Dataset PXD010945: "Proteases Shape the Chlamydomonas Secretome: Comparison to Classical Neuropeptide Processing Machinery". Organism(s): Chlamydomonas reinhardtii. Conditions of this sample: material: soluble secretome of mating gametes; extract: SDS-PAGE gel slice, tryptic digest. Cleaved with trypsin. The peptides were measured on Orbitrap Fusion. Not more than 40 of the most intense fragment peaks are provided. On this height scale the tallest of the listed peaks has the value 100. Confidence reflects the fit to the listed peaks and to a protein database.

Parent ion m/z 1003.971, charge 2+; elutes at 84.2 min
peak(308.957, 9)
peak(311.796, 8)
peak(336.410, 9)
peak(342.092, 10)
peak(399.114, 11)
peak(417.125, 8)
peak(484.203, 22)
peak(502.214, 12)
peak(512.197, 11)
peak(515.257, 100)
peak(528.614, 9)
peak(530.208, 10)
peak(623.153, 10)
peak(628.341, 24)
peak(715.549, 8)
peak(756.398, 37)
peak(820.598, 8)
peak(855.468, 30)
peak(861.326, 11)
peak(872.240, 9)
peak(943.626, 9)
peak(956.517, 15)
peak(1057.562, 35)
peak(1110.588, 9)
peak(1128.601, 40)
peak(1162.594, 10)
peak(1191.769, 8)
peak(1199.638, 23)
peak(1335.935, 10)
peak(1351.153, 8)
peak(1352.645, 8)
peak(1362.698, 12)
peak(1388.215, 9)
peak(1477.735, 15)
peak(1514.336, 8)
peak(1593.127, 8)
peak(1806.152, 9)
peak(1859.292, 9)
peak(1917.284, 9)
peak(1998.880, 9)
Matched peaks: 515.257 y5, 628.341 y6, 756.398 y7, 855.468 y8, 956.517 y9, 1057.562 y10, 1128.601 y11, 1199.638 y12, 1362.698 y13, 1477.735 y14, 417.125 b4, 530.208 b5, 1110.588 y11-H2O, 342.092 b3-H2O, 399.114 b4-H2O, 512.197 b5-H2O, 861.326 b8-H2O, 502.214 a5
Proposed peptide: EDDGIDYAATTVQLPGGER
Match probability: 99%
Formula: C84H131N23O34
Intensity explained: 67%
Bonds covered: 11 of 18
Neutral mass: 2005.927 Da
Residues the ladder does not order: E1-G4, P15-R19